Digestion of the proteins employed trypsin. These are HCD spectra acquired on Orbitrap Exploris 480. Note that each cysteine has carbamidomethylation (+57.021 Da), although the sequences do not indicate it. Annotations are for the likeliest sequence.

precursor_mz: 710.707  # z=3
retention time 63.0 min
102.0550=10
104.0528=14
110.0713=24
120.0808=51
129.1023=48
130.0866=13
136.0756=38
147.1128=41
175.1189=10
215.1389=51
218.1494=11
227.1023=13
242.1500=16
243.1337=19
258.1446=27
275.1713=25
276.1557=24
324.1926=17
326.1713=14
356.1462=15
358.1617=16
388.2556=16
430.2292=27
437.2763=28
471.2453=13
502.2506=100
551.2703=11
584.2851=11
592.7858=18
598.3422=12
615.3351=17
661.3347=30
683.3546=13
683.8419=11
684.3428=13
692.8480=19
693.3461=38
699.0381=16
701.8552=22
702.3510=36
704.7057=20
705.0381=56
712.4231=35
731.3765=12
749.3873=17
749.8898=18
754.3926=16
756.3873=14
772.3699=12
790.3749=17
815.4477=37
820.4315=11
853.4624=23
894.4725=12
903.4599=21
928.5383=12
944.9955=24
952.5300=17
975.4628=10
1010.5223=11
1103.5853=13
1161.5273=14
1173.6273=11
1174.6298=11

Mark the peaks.
a1 102.0550, Imm-H 110.0713, Imm-F 120.0808, y1-H2O 129.1023, y1-NH3 130.0866, y1 147.1128, a2 215.1389, int PE 227.1023, b2 243.1337, y2-H2O 258.1446, y2 276.1557, b3-H2O 326.1713, int PEE 356.1462, y4 502.2506, b11²⁺ 551.2703, b12-H2O²⁺ 592.7858, y5 615.3351, b14-H2O²⁺ 692.8480, b14-NH3²⁺ 693.3461, b14²⁺ 701.8552, b14²⁺ 13C 702.3510, p-H2O³⁺ 704.7057, p-NH3³⁺ 705.0381, b15-H2O²⁺ 749.3873, b15-H2O²⁺ 13C 749.8898, y15²⁺ 756.3873, y7 815.4477, y8 928.5383, y11 1173.6273, y11 13C 1174.6298

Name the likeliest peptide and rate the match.
ELTFKGGSHGSTLSIIPEEK
How sure: confident